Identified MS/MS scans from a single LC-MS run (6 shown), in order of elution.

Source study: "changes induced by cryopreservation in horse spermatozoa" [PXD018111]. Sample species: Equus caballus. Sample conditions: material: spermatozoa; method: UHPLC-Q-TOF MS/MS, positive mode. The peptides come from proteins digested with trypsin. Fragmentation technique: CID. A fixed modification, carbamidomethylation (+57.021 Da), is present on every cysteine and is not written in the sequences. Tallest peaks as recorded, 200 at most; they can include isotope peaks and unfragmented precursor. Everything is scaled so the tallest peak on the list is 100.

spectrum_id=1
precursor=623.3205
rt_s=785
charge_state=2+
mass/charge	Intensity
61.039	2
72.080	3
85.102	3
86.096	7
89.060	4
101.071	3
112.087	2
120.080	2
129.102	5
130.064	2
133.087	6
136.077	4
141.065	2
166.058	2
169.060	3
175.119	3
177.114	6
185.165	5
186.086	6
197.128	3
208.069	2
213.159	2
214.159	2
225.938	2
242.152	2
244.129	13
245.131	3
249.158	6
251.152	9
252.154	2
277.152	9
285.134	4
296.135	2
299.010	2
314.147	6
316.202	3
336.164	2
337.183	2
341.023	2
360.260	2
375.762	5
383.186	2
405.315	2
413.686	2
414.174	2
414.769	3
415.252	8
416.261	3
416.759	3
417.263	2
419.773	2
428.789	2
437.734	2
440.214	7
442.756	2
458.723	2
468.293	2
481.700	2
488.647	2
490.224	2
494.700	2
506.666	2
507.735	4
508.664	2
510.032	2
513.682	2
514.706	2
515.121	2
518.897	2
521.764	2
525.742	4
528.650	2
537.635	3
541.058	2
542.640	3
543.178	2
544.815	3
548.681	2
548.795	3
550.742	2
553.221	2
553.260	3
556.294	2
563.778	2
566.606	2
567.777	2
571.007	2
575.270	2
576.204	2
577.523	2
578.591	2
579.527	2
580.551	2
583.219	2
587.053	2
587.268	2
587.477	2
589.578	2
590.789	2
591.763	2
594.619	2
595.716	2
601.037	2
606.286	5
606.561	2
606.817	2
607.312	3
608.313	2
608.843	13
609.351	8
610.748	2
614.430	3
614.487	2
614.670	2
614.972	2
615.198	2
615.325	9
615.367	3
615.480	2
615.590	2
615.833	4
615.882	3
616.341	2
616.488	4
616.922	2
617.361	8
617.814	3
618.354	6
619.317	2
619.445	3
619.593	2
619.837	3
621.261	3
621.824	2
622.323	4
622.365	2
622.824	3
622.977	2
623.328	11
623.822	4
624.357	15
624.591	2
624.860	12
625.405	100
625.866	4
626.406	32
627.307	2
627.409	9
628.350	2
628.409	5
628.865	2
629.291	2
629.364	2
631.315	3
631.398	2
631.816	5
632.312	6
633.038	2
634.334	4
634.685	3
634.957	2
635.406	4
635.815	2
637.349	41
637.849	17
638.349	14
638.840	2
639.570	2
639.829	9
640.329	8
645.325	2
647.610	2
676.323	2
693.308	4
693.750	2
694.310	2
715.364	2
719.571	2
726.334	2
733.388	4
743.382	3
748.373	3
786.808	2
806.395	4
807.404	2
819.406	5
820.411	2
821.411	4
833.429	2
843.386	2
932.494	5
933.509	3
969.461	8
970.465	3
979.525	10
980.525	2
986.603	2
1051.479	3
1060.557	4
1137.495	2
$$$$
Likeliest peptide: GQQLANSMLQR, 90%
Molecular formula: C50H88N18O17S; Calculated monoisotopic mass: 1244.6296 Da; Intensity explained: 7%; Source protein: Chromosome 10 open reading frame 62 (C10orf62, A0A9L0R3V8); Taxon: Equus caballus
Fragment ions: Imm-L/I at 86.096 | Imm-Q at 101.071 | Imm-R-NH3 at 112.087 | b2-NH3+ at 169.060 | y1+ at 175.119 | b2+ at 186.086 | b3-H2O+ at 296.135 | b3+ at 314.147 | y3+ at 416.261 | y3+ isotope at 417.263 | y5+ at 634.334 | y6+ at 748.373 | y7+ at 819.406 | y7+ isotope at 820.411 | y8+ at 932.494 | y9+ at 1060.557

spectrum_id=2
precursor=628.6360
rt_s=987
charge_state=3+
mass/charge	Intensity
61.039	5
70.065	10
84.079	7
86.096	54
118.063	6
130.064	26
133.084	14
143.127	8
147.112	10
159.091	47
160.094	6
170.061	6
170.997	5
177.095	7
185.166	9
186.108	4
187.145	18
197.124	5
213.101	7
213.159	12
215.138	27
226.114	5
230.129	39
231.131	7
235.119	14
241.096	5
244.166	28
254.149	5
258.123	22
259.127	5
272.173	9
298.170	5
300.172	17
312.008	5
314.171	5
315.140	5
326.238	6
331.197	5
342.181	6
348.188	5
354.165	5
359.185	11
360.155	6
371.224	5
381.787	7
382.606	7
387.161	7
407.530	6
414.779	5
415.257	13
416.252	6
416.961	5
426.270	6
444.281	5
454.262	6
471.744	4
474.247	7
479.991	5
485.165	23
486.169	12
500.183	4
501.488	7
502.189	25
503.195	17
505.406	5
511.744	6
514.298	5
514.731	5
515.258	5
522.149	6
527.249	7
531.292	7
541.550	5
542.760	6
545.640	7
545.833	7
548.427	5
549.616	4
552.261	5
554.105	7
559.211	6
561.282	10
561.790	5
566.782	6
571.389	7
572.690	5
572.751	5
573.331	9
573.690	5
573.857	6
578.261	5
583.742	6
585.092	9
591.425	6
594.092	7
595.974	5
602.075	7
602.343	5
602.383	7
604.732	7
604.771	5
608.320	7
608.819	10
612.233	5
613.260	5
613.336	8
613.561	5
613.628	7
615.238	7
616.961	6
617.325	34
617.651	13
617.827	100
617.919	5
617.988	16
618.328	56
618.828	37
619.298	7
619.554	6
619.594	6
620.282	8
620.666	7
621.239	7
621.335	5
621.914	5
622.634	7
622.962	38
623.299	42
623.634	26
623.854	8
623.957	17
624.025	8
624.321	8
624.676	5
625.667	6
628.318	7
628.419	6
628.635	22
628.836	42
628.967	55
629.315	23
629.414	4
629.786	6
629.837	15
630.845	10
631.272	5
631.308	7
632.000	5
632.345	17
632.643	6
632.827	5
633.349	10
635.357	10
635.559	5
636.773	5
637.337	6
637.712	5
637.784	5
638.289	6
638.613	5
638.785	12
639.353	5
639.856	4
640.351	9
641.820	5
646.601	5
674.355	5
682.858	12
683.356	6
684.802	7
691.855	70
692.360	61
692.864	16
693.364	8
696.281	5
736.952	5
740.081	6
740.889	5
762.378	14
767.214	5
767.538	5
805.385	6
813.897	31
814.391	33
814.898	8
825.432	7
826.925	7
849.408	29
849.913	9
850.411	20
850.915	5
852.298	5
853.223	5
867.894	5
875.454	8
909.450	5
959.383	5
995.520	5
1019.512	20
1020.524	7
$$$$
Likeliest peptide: WAEDPHSQGGFVVETPK, 99%
Molecular formula: C85H122N22O27; Calculated monoisotopic mass: 1882.8850 Da; Intensity explained: 28%; Source protein: L-amino-acid oxidase (IL4I1, A0A5F5PJ15); Taxon: Equus caballus
Fragment ions: Imm-P at 70.065 | Imm-K-NH3 at 84.079 | y1+ at 147.112 | Imm-W at 159.091 | Imm-W isotope at 160.094 | a2+ at 230.129 | a2+ isotope at 231.131 | y2+ at 244.166 | b2+ at 258.123 | b2+ isotope at 259.127 | b3+ at 387.161 | y4+ at 474.247 | b4+ at 502.189 | b4+ isotope at 503.195 | y10++ at 531.292 | y5+ at 573.331 | parent-H2O+++ at 622.634 | parent-NH3+++ at 622.962 | parent-NH3+++ isotope at 623.299 | parent-NH3+++ 2nd isotope at 623.634 | parent+++ at 628.635 | y13-H2O++ at 682.858 | y13-H2O++ isotope at 683.356 | y13++ at 691.855 | y13++ isotope at 692.360 | y13++ 2nd isotope at 692.864 | y13++ 3rd isotope at 693.364 | y15-NH3++ at 805.385 | y15++ at 813.897 | y16++ at 849.408 | y16++ isotope at 849.913

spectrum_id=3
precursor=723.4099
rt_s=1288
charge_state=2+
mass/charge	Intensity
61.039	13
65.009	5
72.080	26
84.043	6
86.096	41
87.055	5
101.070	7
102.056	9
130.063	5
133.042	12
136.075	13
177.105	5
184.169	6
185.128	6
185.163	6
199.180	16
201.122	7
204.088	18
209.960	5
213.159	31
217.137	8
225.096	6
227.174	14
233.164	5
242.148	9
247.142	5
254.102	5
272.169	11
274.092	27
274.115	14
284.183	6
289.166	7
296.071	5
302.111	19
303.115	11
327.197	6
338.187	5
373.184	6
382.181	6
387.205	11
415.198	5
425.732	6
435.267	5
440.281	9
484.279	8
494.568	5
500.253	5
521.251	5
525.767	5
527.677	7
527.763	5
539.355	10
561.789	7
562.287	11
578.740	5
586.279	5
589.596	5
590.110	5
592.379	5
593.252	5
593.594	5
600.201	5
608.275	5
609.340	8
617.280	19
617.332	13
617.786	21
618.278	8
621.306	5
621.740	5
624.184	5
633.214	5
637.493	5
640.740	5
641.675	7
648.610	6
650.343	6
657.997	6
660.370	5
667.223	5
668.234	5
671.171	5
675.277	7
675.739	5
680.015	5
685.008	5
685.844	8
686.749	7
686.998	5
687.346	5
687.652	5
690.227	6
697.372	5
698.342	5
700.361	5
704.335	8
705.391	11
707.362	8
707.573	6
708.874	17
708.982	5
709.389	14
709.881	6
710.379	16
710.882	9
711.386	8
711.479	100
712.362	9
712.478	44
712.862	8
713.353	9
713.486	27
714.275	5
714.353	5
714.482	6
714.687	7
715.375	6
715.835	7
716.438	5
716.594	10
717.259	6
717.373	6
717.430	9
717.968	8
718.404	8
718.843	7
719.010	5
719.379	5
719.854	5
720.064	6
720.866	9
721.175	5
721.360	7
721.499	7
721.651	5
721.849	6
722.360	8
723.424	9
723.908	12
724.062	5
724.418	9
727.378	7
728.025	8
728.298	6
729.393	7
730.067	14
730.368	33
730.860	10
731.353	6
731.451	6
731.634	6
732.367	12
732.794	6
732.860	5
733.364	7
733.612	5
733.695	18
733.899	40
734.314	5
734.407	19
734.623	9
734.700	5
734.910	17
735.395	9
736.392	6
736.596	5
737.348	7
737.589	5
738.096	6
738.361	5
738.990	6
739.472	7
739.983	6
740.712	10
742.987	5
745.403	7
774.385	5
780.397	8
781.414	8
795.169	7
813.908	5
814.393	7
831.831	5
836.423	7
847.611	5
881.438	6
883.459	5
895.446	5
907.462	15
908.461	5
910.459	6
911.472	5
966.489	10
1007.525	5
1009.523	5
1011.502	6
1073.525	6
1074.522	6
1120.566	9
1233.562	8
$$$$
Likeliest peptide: IVLNVYGGLVENR, 90%
Molecular formula: C65H108N18O19; Calculated monoisotopic mass: 1444.8038 Da; Intensity explained: 12%; Source protein: EF-hand domain-containing family member C2 (EFHC2, A0A3Q2IC36); Taxon: Equus caballus
Fragment ions: Imm-V at 72.080 | Imm-E-H2O at 84.043 | Imm-L/I at 86.096 | Imm-N at 87.055 | Imm-E at 102.056 | Imm-Y at 136.075 | a2+ at 185.163 | b2+ at 213.159 | y2+ at 289.166 | b4+ at 440.281 | y4-NH3+ at 500.253 | b5+ at 539.355 | y11++ at 617.332 | y7-NH3+ at 727.378 | y8+ at 907.462 | y8+ isotope at 908.461 | y10+ at 1120.566

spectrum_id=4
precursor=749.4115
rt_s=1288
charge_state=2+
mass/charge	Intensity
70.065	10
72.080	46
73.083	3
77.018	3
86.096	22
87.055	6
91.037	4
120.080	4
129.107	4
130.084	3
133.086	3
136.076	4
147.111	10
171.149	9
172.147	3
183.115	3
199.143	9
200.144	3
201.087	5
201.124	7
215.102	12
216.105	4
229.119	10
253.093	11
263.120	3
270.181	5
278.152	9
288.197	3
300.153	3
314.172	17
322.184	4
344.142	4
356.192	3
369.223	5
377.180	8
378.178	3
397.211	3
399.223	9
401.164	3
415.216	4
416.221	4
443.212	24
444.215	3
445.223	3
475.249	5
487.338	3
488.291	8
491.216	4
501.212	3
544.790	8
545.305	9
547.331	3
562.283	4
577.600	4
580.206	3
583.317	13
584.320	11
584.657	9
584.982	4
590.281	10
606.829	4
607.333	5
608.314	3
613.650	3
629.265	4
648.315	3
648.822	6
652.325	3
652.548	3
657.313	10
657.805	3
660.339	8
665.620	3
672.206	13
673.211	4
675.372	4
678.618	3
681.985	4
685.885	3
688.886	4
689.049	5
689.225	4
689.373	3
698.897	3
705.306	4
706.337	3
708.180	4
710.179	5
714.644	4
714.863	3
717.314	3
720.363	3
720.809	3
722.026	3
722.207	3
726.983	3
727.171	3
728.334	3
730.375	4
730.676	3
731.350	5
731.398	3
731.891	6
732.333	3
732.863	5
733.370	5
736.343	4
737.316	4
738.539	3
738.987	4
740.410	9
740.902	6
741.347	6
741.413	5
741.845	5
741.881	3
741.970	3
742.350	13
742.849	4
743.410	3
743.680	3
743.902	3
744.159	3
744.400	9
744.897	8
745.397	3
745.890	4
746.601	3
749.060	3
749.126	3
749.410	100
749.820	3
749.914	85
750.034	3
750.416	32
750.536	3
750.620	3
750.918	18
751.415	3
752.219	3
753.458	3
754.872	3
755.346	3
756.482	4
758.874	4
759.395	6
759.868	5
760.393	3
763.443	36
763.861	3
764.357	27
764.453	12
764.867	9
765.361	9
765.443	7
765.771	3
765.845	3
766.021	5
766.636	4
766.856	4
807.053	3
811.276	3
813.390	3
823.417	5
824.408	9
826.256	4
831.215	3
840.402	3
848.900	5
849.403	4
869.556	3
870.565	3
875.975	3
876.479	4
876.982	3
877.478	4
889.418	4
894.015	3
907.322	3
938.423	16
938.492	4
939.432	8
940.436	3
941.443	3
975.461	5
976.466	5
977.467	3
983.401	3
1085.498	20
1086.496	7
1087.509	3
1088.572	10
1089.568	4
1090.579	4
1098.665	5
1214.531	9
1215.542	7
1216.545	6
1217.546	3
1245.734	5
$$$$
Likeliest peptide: DHFTQLAVQAVLR, 85%
Molecular formula: C67H108N20O19; Calculated monoisotopic mass: 1496.8100 Da; Intensity explained: 28%
Fragment ions: Imm-V at 72.080 | Imm-V isotope at 73.083 | Imm-L/I at 86.096 | Imm-F at 120.080 | b2+ at 253.093 | b4+ at 501.212 | b5+ at 629.265 | parent-H2O++ at 740.410 | parent-NH3++ at 740.902 | b6+ at 742.350 | parent++ at 749.410 | parent++ isotope at 749.914 | parent++ 2nd isotope at 750.416 | parent++ 3rd isotope at 750.918 | y7+ at 756.482 | b7+ at 813.390 | y8+ at 869.556 | y10+ at 1098.665 | y11+ at 1245.734

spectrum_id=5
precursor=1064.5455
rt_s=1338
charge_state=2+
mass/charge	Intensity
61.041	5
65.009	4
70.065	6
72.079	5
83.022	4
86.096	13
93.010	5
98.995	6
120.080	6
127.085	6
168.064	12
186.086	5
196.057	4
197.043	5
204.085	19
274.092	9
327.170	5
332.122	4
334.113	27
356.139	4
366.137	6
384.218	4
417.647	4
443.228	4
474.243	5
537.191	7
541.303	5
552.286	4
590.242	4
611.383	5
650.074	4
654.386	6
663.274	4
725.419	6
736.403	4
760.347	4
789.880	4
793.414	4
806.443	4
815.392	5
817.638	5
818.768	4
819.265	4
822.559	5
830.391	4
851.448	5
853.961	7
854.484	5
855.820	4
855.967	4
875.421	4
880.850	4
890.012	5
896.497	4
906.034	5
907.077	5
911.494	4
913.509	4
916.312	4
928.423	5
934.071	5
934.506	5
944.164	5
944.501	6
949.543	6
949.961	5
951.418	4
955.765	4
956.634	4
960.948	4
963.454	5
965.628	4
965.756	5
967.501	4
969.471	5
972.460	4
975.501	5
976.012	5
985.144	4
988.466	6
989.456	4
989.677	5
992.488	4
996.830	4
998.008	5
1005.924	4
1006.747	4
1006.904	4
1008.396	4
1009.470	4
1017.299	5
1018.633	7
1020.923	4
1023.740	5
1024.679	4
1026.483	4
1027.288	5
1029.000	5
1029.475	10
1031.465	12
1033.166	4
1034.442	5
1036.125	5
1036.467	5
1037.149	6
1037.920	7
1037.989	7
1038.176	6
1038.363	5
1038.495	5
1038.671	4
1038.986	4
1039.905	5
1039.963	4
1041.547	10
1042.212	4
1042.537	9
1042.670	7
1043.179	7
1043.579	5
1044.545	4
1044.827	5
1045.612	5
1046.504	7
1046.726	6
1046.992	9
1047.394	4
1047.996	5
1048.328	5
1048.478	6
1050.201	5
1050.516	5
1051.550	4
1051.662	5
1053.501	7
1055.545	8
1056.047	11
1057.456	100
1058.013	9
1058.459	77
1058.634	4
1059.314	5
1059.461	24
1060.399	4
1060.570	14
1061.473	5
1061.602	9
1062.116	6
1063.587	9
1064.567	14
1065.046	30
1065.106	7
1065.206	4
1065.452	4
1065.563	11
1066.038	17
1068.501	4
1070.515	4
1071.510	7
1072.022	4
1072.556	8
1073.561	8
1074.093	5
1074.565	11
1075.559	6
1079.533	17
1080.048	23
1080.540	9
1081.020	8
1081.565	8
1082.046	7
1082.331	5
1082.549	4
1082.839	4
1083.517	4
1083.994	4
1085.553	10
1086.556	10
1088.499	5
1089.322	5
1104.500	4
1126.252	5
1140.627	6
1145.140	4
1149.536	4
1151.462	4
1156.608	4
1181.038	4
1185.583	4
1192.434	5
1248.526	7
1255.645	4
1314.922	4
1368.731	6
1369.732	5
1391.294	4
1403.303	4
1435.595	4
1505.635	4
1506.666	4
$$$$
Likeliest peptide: YEEPLQLDPVPADLSTNVK, 90%
Molecular formula: C95H150N22O33; Calculated monoisotopic mass: 2127.0736 Da; Intensity explained: 7%
Fragment ions: Imm-P at 70.065 | Imm-V at 72.079 | Imm-L/I at 86.096 | b6+ at 760.347 | y16++ at 853.961 | y9+ at 944.501 | b8+ at 988.466 | y10+ at 1043.579 | parent-H2O++ at 1055.545 | parent-H2O++ isotope at 1056.047 | b9-NH3+ at 1068.501 | y11+ at 1140.627 | y12+ at 1255.645 | y13+ at 1368.731 | y13+ isotope at 1369.732

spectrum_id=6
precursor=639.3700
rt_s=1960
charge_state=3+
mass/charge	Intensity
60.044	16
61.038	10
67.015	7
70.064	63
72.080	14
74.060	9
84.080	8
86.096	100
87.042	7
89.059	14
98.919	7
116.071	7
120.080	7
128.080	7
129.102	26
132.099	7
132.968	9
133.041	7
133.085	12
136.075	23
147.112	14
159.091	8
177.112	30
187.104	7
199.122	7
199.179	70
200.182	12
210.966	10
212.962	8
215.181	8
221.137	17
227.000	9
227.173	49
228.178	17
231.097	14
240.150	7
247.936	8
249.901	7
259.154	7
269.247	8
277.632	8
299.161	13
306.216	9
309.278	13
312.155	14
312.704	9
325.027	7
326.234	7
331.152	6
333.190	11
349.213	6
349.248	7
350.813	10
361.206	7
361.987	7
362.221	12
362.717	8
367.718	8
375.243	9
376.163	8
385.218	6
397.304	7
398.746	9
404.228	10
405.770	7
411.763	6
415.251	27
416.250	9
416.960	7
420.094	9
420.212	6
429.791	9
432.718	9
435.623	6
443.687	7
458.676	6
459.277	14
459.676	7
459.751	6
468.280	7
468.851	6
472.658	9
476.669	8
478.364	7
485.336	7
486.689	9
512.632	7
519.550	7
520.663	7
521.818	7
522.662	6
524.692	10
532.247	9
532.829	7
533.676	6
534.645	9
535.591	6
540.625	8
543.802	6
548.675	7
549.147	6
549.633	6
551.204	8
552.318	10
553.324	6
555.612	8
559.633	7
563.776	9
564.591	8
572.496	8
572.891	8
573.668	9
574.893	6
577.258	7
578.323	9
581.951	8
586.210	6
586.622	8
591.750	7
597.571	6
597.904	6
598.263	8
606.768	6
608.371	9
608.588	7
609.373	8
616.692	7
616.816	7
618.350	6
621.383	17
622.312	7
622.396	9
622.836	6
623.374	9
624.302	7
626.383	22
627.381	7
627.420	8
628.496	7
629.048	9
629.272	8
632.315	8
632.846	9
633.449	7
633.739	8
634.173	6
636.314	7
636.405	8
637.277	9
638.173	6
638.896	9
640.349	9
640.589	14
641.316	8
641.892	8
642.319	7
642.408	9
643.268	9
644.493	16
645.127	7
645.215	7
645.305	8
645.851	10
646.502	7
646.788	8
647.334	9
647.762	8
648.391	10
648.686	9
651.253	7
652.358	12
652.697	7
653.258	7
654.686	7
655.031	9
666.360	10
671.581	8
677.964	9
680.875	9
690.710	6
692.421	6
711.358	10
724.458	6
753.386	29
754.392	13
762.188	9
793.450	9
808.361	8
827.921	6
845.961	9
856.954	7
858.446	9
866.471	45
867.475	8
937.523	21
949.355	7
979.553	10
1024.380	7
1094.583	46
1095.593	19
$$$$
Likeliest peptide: LIVVSNPVDILSYVAWK, 99%
Molecular formula: C92H146N20O24; Calculated monoisotopic mass: 1915.0819 Da; Intensity explained: 34%; Source protein: L-lactate dehydrogenase (LDHAL6B, A0A9L0SXS2); Taxon: Equus caballus
Fragment ions: Imm-S at 60.044 | Imm-P at 70.064 | Imm-V at 72.080 | y1++ at 74.060 | Imm-K-NH3 at 84.080 | Imm-L/I at 86.096 | y1-H2O+ at 129.102 | Imm-Y at 136.075 | y1+ at 147.112 | Imm-W at 159.091 | a2+ at 199.179 | a2+ isotope at 200.182 | b2+ at 227.173 | b2+ isotope at 228.178 | int(PVD) at 312.155 | y2+ at 333.190 | y3+ at 404.228 | b6-H2O+ at 608.371 | b6+ at 626.383 | b6+ isotope at 627.381 | y11++ at 645.851 | y5+ at 666.360 | y6+ at 753.386 | y6+ isotope at 754.392 | y7+ at 866.471 | y7+ isotope at 867.475 | b9+ at 937.523 | y8+ at 979.553 | y9+ at 1094.583 | y9+ isotope at 1095.593